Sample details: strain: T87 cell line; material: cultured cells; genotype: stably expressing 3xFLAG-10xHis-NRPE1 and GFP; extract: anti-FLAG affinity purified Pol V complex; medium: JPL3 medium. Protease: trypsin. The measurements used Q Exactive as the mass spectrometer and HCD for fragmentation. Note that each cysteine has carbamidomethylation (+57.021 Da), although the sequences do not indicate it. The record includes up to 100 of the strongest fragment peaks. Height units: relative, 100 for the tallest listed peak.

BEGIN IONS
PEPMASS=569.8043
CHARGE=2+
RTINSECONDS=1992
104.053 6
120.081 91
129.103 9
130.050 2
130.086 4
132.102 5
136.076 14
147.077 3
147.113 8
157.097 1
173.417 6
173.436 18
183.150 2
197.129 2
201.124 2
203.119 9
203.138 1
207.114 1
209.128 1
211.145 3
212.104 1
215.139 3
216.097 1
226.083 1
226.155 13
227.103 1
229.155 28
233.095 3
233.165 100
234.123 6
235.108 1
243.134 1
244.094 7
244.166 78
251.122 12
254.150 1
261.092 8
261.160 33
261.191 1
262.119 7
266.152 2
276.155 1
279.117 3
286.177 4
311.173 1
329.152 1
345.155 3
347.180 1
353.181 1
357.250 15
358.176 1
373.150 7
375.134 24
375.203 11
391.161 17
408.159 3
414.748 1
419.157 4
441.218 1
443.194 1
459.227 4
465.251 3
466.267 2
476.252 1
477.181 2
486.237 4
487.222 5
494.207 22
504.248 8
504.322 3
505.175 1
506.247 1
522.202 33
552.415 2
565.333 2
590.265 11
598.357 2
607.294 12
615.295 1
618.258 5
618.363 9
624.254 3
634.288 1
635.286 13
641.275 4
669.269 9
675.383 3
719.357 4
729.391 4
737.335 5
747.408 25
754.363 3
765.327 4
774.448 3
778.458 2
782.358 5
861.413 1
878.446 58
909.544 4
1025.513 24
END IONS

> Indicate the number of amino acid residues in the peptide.
9 residues in total.

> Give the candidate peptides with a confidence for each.
IFMENFLPK
P(correct): 99%

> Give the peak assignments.
imm(M) 104.053 | imm(F) 120.081 | y1-H2O 129.103 | y1-NH3 130.086 | y1 147.113 | int(LP-CO) 183.150 | int(LP) 211.145 | int(EN-CO) 216.097 | int(EN-H2O) 226.083 | y2-H2O 226.155 | int(ME-CO) 233.095 | a2 233.165 | int(NF-CO) 234.123 | int(EN) 244.094 | y2 244.166 | int(FM-CO) 251.122 | int(ME) 261.092 | b2 261.160 | int(NF) 262.119 | int(FM) 279.117 | y3 357.250 | int(ENF-H2O) 373.150 | int(MEN) 375.134 | int(NFL) 375.203 | int(ENF) 391.161 | int(FME) 408.159 | int(ENFL) 504.248 | y4 504.322 | int(FMEN) 522.202 | a5 607.294 | b5-NH3 618.258 | y5 618.363 | b5 635.286 | y6-H2O 729.391 | y6 747.408 | a6 754.363 | b6-NH3 765.327 | b6 782.358 | y7-NH3 861.413 | y7 878.446 | y8 1025.513

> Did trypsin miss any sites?
There are none.

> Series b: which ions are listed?
b2, b5 and b6.